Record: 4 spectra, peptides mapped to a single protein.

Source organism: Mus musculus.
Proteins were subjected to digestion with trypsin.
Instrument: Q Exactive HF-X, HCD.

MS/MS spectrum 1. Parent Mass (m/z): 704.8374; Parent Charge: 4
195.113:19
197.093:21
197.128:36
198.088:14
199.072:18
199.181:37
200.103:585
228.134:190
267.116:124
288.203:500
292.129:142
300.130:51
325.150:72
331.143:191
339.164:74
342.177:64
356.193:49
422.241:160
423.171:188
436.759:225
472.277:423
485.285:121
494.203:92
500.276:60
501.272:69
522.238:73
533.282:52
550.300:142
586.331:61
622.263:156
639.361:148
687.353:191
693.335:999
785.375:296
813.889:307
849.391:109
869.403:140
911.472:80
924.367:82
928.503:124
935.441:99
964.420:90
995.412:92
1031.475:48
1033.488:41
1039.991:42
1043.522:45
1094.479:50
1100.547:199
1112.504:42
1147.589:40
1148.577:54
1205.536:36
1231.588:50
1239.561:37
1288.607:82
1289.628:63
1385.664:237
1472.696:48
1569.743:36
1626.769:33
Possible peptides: {"AQMYQVQVNQGPSPGMGDQHLQFQK": "confident, 99%"}
Peak labels:
y12(2+): 693.34
b2: 200.10
y15(2+): 813.89
y14(2+): 785.38
y12: 1385.66
y9: 1100.55
b3: 331.14
QV internal: 228.13
QMY internal: 423.17
y3: 422.24
b5: 622.26
YQ internal: 292.13
y4: 550.30
y16-NH3(2+): 869.40
y7: 928.50
b7: 849.39
b4: 494.20
y11: 1288.61
y7-NH3: 911.47
GPSP internal: 339.16
MYQV internal: 522.24
QVN internal: 342.18
NQG internal: 300.13
y10: 1231.59
QVQ internal: 356.19
y13: 1472.70
y8: 1043.52
y19-NH3(2+): 1039.99
y14: 1569.74
y15: 1626.77

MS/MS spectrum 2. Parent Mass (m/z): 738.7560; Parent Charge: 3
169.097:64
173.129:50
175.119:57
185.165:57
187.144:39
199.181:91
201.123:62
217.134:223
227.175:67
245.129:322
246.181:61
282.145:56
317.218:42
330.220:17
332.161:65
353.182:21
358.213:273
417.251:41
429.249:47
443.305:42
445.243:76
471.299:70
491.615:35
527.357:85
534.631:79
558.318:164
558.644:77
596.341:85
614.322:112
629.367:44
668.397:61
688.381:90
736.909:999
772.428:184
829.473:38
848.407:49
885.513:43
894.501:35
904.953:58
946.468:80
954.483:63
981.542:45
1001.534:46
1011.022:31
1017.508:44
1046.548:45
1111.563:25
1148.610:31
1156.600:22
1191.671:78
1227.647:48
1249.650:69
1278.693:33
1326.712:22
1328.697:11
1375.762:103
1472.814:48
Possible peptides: {"LSPFLIAPPSPISHTEPLAVK": "confident, 99%"}
Peak labels:
y14(2+): 736.91
PF internal: 245.13
PFL internal: 358.21
PF-CO internal: 217.13
y15(2+): 772.43
y13: 1375.76
LI-CO internal: 199.18
y13(2+): 688.38
y5: 527.36
y11(2+): 596.34
y11: 1191.67
b4: 445.24
PFLI internal: 471.30
LI internal: 227.18
SPF internal: 332.16
AP internal: 169.10
b2: 201.12
y2: 246.18
PPS internal: 282.15
a2: 173.13
y14: 1472.81
y9: 981.54
y17(2+): 885.51
y3: 317.22
a4: 417.25
y8: 894.50
y12: 1278.69
APPS internal: 353.18

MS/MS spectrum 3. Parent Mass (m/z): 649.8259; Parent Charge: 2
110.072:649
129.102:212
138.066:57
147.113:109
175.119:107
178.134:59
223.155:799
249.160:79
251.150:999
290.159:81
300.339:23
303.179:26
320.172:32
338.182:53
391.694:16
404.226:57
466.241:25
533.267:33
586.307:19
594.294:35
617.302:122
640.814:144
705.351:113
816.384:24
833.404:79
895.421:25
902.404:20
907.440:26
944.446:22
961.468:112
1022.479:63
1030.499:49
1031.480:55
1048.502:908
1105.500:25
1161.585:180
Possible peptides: {"HLSQQATETQR": "confident, 99%"}
Peak labels:
b2: 251.15
y9: 1048.50
a2: 223.16
H immonium: 110.07
y10: 1161.59
precursor-H2O(2+): 640.81
y6: 705.35
y8: 961.47
y1: 175.12
y7: 833.40
y3: 404.23
y9-NH3: 1031.48
b3: 338.18
y9-H2O: 1030.50
b5: 594.29
y4: 533.27
b3-H2O: 320.17
y2: 303.18
b8: 895.42
b4: 466.24
y7-NH3: 816.38
y8-NH3: 944.45

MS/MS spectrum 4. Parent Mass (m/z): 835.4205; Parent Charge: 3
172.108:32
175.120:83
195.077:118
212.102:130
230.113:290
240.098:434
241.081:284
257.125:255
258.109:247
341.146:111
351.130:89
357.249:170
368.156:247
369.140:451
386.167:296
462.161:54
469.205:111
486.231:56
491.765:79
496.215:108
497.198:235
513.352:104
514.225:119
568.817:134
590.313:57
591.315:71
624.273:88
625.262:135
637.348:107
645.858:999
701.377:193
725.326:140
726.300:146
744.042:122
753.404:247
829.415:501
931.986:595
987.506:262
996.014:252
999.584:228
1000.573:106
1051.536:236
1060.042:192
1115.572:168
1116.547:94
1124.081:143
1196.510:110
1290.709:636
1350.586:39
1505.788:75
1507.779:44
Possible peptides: {"QEQQQTQQSQPGHNQMLRPIK": "confident, 99%"}
Peak labels:
y11(2+): 645.86
y11: 1290.71
y16(2+): 931.99
precursor-H2O(3+): 829.42
b3-NH3: 369.14
b2-H2O: 240.10
b3: 386.17
a2: 230.11
b2-NH3: 241.08
y17-NH3(2+): 987.51
QQ internal: 257.13
y17(2+): 996.01
b2: 258.11
y13(2+): 753.40
b3-H2O: 368.16
y18-NH3(2+): 1051.54
b4-NH3: 497.20
y8: 999.58
y12-NH3(2+): 701.38
y18(2+): 1060.04
y3: 357.25
b6-NH3: 726.30
y19(2+): 1124.08
b6-H2O: 725.33
b5-NH3: 625.26
y9(2+): 568.82
b4: 514.23
b4-H2O: 496.22
y11-NH3(2+): 637.35
y4: 513.35
b5-H2O: 624.27
y13: 1505.79
a4: 486.23

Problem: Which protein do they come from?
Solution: Methylcytosine dioxygenase TET2 (Tet2, Q4JK59).